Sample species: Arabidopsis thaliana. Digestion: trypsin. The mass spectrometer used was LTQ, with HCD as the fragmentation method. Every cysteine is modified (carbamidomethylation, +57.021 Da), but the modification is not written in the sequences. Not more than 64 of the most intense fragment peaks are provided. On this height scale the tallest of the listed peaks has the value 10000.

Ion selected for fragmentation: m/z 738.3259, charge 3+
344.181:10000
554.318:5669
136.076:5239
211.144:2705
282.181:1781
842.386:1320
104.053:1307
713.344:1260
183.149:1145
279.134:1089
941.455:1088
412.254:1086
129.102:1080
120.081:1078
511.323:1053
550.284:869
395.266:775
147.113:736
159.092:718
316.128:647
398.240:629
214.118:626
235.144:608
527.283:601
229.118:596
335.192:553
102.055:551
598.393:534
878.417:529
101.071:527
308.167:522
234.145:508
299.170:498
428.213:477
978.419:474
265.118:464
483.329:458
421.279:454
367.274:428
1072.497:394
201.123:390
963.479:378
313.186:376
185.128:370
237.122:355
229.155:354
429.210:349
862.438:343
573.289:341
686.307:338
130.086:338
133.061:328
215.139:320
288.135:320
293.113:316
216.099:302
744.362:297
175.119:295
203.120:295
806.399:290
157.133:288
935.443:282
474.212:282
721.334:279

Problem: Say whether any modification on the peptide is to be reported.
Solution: Negative.

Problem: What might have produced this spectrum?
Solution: VNAQSDAYEYMVEYSQTSK
How sure: high, 99%

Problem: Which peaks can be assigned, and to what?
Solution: 147.113 -> y1, 234.145 -> y2, 335.192 -> y3, 550.284 -> y5, 713.344 -> y6, 842.386 -> y7, 941.455 -> y8, 1072.497 -> y9, 214.118 -> b2, 686.307 -> b7, 978.419 -> b9, 129.102 -> y1-H2O, 130.086 -> y1-NH3, 159.092 -> y3-H2O++, 101.071 -> imm. Q, 102.055 -> imm. E, 104.053 -> imm. M, 136.076 -> imm. Y

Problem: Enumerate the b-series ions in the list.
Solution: b2, b7 and b9.

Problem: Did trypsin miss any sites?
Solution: Missed cleavages: none.

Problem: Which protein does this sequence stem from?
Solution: COP9 signalosome complex subunit 5a (CSN5A, Q8LAZ7), residues 111 to 129.

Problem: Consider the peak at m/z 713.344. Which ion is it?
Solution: The peak at m/z 713.344 belongs to y6, i.e. the last 6 residues (YSQTSK), charge 1+.